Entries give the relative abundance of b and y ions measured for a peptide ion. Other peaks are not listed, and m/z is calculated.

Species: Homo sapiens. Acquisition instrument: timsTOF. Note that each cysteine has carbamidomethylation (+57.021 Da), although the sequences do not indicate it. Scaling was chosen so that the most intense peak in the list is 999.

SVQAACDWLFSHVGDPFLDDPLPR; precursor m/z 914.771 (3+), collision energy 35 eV
m=315.17;h=999 <b3>
m=856.43;h=970 <y15^2>
m=1179.05;h=731 <y20^2>
m=535.29;h=674 <y9^2>
m=482.31;h=579 <y4>
m=592.80;h=550 <y10^2>
m=751.35;h=507 <b13^2>
m=1131.00;h=497 <b20^2>
m=1006.01;h=492 <y17^2>
m=1143.54;h=478 <y19^2>
m=1069.57;h=459 <y9>
m=386.20;h=430 <b4>
m=1063.52;h=392 <y18^2>
m=885.90;h=378 <b16^2>
m=1179.53;h=363 <b21^2>
m=1015.98;h=306 <b18^2>
m=1214.57;h=306 <y21^2>
m=1278.60;h=296 <y22^2>
m=712.36;h=282 <y6>
m=912.97;h=277 <y16^2>
m=457.24;h=253 <b5>
m=918.38;h=205 <b8>
m=825.45;h=177 <y7>
m=837.37;h=177 <b15^2>
m=1031.46;h=167 <b9>
m=732.30;h=148 <b7>

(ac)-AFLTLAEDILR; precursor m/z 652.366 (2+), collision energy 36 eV
m=374.21;h=999 <b3>
m=716.39;h=886 <y6>
m=930.53;h=868 <y8>
m=516.31;h=850 <y4>
m=1043.61;h=755 <y9>
m=401.29;h=738 <y3>
m=829.48;h=630 <y7>
m=261.12;h=600 <b2>
m=475.26;h=351 <b4>
m=645.36;h=351 <y5>
m=1190.68;h=351 <y10>
m=788.42;h=297 <b7>

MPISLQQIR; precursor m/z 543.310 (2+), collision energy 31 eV
m=744.44;h=999 <y6>
m=857.52;h=723 <y7>
m=954.57;h=633 <y8>
m=544.32;h=436 <y4>
m=429.22;h=367 <b4>
m=657.40;h=351 <y5>
m=342.18;h=271 <b3>
m=416.26;h=248 <y3>
m=288.20;h=206 <y2>
m=670.36;h=160 <b6>

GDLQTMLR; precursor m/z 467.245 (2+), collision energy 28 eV
m=648.35;h=999 <y5>
m=520.29;h=474 <y4>
m=414.20;h=392 <b4>
m=286.14;h=376 <b3>
m=419.24;h=286 <y3>
m=288.20;h=235 <y2>
m=761.43;h=231 <y6>

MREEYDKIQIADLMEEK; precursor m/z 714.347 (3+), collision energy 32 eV
m=536.24;h=999 <y4>
m=689.35;h=731 <b11^2>
m=417.19;h=690 <b3>
m=835.39;h=675 <y7>
m=288.15;h=633 <b2>
m=659.36;h=633 <y11^2>
m=533.26;h=582 <b8^2>
m=803.40;h=582 <b13^2>
m=276.16;h=577 <y2>
m=948.47;h=546 <y8>
m=997.96;h=525 <b16^2>
m=538.77;h=484 <y9^2>
m=653.83;h=448 <b10^2>
m=405.20;h=443 <y3>
m=1065.50;h=443 <b8>
m=868.92;h=422 <b14^2>
m=824.32;h=407 <b6>
m=476.71;h=402 <b7^2>
m=798.40;h=402 <y13^2>
m=597.28;h=397 <b9^2>
m=933.44;h=366 <b15^2>
m=595.31;h=350 <y10^2>
m=1076.53;h=324 <y9>
m=746.86;h=304 <b12^2>
m=546.23;h=263 <b4>
m=764.35;h=263 <y6>
m=1193.56;h=258 <b9>
m=649.32;h=196 <y5>
m=952.42;h=196 <b7>
m=709.30;h=160 <b5>
m=1189.61;h=144 <y10>

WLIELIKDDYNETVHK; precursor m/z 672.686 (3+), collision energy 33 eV
m=802.40;h=999 <y13^2>
m=681.34;h=941 <y11^2>
m=624.80;h=789 <y10^2>
m=858.94;h=775 <y14^2>
m=560.75;h=760 <y9^2>
m=445.72;h=746 <y7^2>
m=383.24;h=695 <y3>
m=737.88;h=666 <y12^2>
m=563.81;h=601 <b9^2>
m=284.17;h=558 <y2>
m=300.17;h=543 <b2>
m=1120.49;h=543 <y9>
m=542.30;h=478 <b4>
m=1361.67;h=463 <y11>
m=484.29;h=427 <y4>
m=1005.46;h=420 <y8>
m=413.25;h=405 <b3>
m=655.38;h=398 <b5>
m=1126.61;h=362 <b9>
m=890.44;h=297 <y7>
m=1248.59;h=290 <y10>
m=817.41;h=268 <b13^2>
m=702.36;h=261 <b11^2>
m=866.94;h=253 <b14^2>
m=727.37;h=239 <y6>
m=915.49;h=239 <y15^2>

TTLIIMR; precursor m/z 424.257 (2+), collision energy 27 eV
m=532.33;h=999 <y4>
m=645.41;h=920 <y5>
m=419.24;h=635 <y3>
m=306.16;h=592 <y2>
m=203.10;h=469 <b2>
m=746.46;h=254 <y6>
m=429.27;h=193 <b4>

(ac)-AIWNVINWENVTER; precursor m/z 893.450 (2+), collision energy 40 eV
m=527.26;h=999 <b4>
m=626.33;h=721 <b5>
m=413.22;h=699 <b3>
m=1047.49;h=661 <y8>
m=504.28;h=495 <y4>
m=747.36;h=476 <y6>
m=304.16;h=375 <y2>
m=618.32;h=356 <y5>
m=405.21;h=328 <y3>
m=933.44;h=305 <y7>
m=227.14;h=301 <b2>
m=1381.69;h=296 <b11>
m=739.41;h=282 <b6>
m=1160.57;h=278 <y9>
m=1259.64;h=278 <y10>
m=1039.54;h=236 <b8>
m=1559.76;h=208 <y12>
m=1373.68;h=199 <y11>
m=853.46;h=139 <b7>

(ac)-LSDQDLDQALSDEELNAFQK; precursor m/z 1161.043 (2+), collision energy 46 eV
m=601.25;h=999 <b5>
m=493.28;h=512 <y4>
m=422.24;h=492 <y3>
m=1180.55;h=482 <y10>
m=607.32;h=389 <y5>
m=1028.45;h=359 <b9>
m=1093.52;h=359 <y9>
m=1293.63;h=340 <y11>
m=720.40;h=335 <y6>
m=1364.67;h=320 <y12>
m=1607.75;h=295 <y14>
m=1141.54;h=266 <b10>
m=714.33;h=261 <b6>
m=829.36;h=246 <b7>
m=957.42;h=202 <b8>
m=849.45;h=197 <y7>
m=1601.68;h=172 <b14>
m=978.49;h=133 <y8>

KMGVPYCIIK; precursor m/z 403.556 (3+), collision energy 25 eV
m=533.31;h=999 <y4>
m=416.23;h=767 <b4>
m=373.28;h=716 <y3>
m=260.20;h=586 <y2>
m=696.37;h=483 <y5>
m=676.35;h=445 <b6>
m=793.43;h=406 <y6>
m=836.38;h=400 <b7>
m=513.29;h=393 <b5>

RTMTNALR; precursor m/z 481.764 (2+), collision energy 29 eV
m=675.32;h=999 <b6>
m=806.42;h=969 <y7>
m=788.41;h=782 <b7>
m=705.37;h=602 <y6>
m=574.33;h=572 <y5>
m=473.28;h=488 <y4>
m=490.24;h=470 <b4>
m=389.20;h=391 <b3>
m=604.29;h=289 <b5>

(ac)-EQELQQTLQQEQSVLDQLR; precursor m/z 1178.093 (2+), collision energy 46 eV
m=743.44;h=999 <y6>
m=1140.55;h=588 <b9>
m=531.29;h=564 <y4>
m=670.30;h=552 <b5>
m=644.37;h=517 <y5>
m=830.47;h=494 <y7>
m=416.26;h=452 <y3>
m=429.16;h=429 <b3>
m=958.53;h=382 <y8>
m=1215.63;h=370 <y10>
m=542.25;h=359 <b4>
m=1456.78;h=353 <y12>
m=288.20;h=323 <y2>
m=899.41;h=311 <b7>
m=1557.82;h=311 <y13>
m=1343.69;h=288 <y11>
m=1087.57;h=229 <y9>
m=1268.61;h=229 <b10>
m=1397.65;h=194 <b11>
m=1685.88;h=182 <y14>
m=798.36;h=170 <b6>

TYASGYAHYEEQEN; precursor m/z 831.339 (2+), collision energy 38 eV
m=643.27;h=999 <b6>
m=265.12;h=867 <b2>
m=423.19;h=793 <b4>
m=519.20;h=743 <y4>
m=714.31;h=710 <b7>
m=1326.52;h=694 <y11>
m=390.16;h=669 <y3>
m=336.16;h=619 <b3>
m=1143.47;h=619 <b10>
m=1272.52;h=561 <b11>
m=948.37;h=537 <y7>
m=851.37;h=503 <b8>
m=1397.56;h=429 <y12>
m=1400.58;h=413 <b12>
m=1182.47;h=396 <y9>
m=1019.41;h=371 <y8>
m=480.21;h=355 <b5>
m=811.31;h=322 <y6>
m=1014.43;h=322 <b9>
m=1239.49;h=314 <y10>